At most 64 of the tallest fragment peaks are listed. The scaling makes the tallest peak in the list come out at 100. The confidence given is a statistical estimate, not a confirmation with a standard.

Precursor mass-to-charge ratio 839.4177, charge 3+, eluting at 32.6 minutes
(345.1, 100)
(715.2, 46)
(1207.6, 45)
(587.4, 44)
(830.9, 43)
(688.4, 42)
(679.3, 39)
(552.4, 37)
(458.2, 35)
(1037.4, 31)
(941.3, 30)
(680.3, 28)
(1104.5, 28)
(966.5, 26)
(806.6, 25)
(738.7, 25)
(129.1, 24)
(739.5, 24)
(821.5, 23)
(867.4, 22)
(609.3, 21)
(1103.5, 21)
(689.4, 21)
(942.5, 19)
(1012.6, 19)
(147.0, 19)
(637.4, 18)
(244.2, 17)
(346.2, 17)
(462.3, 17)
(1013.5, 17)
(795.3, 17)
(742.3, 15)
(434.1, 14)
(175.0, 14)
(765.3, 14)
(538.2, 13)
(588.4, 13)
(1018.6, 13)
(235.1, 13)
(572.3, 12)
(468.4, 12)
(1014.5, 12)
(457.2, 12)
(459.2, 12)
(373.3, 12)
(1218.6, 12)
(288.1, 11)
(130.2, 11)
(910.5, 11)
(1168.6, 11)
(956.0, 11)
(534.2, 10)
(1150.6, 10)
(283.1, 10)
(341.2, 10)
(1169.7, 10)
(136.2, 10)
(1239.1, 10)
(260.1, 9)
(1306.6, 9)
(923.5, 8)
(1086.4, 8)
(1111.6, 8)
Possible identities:
1. NWRDKETTEGMGVAYVPNHIAK | good, 90%
Modified residues: none
Monoisotopic mass: 2515.2278 Da
Mass error: +1.4 ppm
Bonds covered: 11 of 21
Stretches of unproven order: N1-W2, K5-G10, Y15-V16, P17-N18, H19-A21
Peak identities: 679.3 is y6, 941.3 is y8, 129.1 is y1-H2O, 739.5 is y20 3+, 609.3 is b10 2+, 942.5 is y8 isotope, 1012.6 is y9, 147.0 is y1, 434.1 is y12 3+, 572.3 is b4, 468.4 is y4, 457.2 is b3, 910.5 is b16-H2O 2+, 1168.6 is y11, 283.1 is b2-H2O, 1169.7 is y11 isotope, 136.2 is immonium Y, 923.5 is y8-H2O, 1111.6 is y10

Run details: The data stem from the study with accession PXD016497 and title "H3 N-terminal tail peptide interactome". Species sampled: Xenopus laevis. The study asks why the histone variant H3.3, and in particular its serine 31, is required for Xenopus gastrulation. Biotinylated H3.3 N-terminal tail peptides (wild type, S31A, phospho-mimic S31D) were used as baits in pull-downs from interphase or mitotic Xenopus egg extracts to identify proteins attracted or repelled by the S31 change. Experimental condition: material: egg extract; extract: biotinylated H3.3 N-terminal tail peptide pull-down, streptavidin beads. Proteins were cut into peptides with trypsin. Instrument and fragmentation method: Orbitrap Fusion, HCD. MS2 resolution: low (0.5 m/z tolerance).